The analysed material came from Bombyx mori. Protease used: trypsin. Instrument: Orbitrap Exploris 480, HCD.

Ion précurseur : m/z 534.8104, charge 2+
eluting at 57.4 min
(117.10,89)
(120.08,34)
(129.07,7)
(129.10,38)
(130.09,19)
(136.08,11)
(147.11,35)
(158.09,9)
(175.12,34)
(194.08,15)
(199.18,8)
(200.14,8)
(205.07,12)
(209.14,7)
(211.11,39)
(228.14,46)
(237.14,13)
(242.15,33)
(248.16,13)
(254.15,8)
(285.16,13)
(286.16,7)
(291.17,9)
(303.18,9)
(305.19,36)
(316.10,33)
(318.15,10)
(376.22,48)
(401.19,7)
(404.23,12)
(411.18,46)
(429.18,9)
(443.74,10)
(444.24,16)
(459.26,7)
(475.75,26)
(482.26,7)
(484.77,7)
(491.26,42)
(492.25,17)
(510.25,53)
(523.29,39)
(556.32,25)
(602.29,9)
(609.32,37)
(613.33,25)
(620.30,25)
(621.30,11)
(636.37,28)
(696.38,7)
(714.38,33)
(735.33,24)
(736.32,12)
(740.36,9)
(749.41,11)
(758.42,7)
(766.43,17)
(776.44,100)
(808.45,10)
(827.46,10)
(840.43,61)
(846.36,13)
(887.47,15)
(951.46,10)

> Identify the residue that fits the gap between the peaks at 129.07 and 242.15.
Gap of 113.08 observed, consistent with residue mass 113.08 for leucine or isoleucine (L/I).

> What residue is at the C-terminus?
Lysine, i.e. K.

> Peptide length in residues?
Number of residues: 12.

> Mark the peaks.
147.11  y1 +K
305.19  y3 +TG
459.26  y5 +PG
556.32  y6 +P
613.33  y7 +G
714.38  y8 +T
827.46  y9 +L
129.07  b2 +GA
242.15  b3 +L
129.10  y1-18
130.09  y1-17
696.38  y8-18

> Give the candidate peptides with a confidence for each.
- GALLTGPPGTGK (99%)
Probable second peptide in the scan: SWHVVMQDESTQR (3+), giving y1 175.12, y2 303.18, y3 404.23, b3 411.18, y4 491.26, b4 510.25, b5 609.32, y5 620.30, y6 735.33, b6 740.36